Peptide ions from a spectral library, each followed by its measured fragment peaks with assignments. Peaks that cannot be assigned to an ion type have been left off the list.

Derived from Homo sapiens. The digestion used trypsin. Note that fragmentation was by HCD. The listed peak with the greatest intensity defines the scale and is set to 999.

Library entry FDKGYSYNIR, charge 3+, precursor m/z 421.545
120.082 999 F immonium
136.076 801 Y immonium
157.109 38 y1-H2O
158.093 41 y1-NH3
175.120 564 y1
288.203 334 y2
385.220 286 y3-NH3
402.247 747 y3
436.221 169 internal-KGYS
565.310 402 y4
611.286 55 b5
652.341 228 y5
698.312 60 b6
855.404 48 y7-NH3
872.423 347 y7
Match confidence: 99%